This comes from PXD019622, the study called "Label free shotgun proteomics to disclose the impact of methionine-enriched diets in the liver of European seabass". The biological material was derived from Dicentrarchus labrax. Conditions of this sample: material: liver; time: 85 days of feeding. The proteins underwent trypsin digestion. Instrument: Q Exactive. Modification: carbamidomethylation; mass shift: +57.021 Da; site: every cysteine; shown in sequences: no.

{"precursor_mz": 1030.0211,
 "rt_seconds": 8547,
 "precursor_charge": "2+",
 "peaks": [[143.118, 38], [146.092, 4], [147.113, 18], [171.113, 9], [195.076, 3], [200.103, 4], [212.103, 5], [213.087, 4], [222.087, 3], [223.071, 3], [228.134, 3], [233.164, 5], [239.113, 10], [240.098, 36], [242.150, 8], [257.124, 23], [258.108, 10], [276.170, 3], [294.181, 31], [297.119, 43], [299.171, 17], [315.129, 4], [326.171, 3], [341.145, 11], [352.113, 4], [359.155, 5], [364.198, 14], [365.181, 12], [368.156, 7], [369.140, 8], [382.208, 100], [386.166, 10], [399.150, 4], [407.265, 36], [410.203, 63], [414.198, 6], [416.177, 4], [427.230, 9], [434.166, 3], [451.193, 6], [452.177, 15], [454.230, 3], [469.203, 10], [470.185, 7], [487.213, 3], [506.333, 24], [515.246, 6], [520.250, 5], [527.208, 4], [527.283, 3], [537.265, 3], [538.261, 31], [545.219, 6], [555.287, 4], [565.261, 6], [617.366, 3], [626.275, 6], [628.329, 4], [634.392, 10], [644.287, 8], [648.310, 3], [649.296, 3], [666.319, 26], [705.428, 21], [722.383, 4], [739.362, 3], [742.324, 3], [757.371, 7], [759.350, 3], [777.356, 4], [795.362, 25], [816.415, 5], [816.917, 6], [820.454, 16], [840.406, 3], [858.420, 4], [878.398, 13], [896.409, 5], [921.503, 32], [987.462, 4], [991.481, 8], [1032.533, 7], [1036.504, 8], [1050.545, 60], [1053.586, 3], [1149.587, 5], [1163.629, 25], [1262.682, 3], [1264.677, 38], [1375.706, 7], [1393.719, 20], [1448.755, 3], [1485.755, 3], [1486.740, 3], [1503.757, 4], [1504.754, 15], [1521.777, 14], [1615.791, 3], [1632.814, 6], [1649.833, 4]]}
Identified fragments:
y1	147.113
y2	294.181
y3	407.265
y4	506.333
y5	634.392
y6	705.428
y7	820.454
y8	921.503
y9	1050.545
y10	1163.629
y11	1264.677
y12	1393.719
y13	1521.777
y14	1649.833
b2	240.098
b3	297.119
b4	410.203
b5	538.261
b6	666.319
b7	795.362
b8	896.409
y2-H2O	276.170
y5-NH3	617.366
y9-H2O	1032.533
y12-H2O	1375.706
y13-H2O	1503.757
y13-NH3	1504.754
y14-NH3	1632.814
y14-H2O++	816.415
b2-H2O	222.087
b2-NH3	223.071
b5-H2O	520.250
b6-H2O	648.310
b6-NH3	649.296
b7-H2O	777.356
b8-H2O	878.398
b9-H2O	991.481
a2	212.103
a4	382.208
int(GI-CO)	143.118
int(GI)	171.113
int(AQ)	200.103
int(QV)	228.134
int(IQ)	242.150
int(QQ)	257.124
int(QE)	258.108
int(QGI)	299.171
int(DAQ)	315.129
int(QET-H2O)	341.145
int(QET)	359.155
int(QQE-H2O)	368.156
int(QQE)	386.166
int(DAQV)	414.198
int(TDAQ)	416.177
int(QGIQ)	427.230
int(QQET)	487.213
y14-H2O++ isotope	816.917
First choice: [-17.0265]-QQGIQQETIETDAQVLFK [0.99]
Chemical formula: C90H143N23O32 | Calculated mass: 2058.0269 Da | Precursor error: +0.3 ppm | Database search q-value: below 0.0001 | Protein match: Annexin (anxa5b, A0A8C4I3K7) | Organism: Dicentrarchus labrax | Order not fixed by the main ion series: Q1-Q2